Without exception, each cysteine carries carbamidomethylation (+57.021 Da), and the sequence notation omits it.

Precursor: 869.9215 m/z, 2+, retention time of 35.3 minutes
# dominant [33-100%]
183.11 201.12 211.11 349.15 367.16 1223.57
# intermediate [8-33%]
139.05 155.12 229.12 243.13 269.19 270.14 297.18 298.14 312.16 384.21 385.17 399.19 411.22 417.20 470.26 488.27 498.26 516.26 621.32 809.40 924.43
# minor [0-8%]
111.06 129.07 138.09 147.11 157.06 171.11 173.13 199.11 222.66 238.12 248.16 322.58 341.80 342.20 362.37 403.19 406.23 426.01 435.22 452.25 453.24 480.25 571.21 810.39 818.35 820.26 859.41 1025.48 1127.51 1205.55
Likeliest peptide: EVSSLPTTN[+0.9840]STTNSATK - secure
Formula: C70H119N19O32
Intensity explained: 45%
Bond coverage: 10 of 16
Source protein: Plasma protease C1 inhibitor (SERPING1, P05155)
Taxon: Homo sapiens
Residues the ladder does not order: E1-V2, P6-T7, S10-T11, T12-N13, S14-A15
Annotated peaks: y1 147.11, internal PT-CO 171.11, internal PT 199.11, a2 201.12, b2-H2O 211.11, b2 229.12, y2 248.16, b3-H2O 298.14, b4-H2O 385.17, b4 403.19, y4 406.23, a5 488.27, b5-H2O 498.26, b5 516.26, y6 621.32, y8 809.40, y9 924.43, y10 1025.48, y12-H2O 1205.55, y12 1223.57

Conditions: This sample is of Homo sapiens origin. Fragment ions were generated by HCD.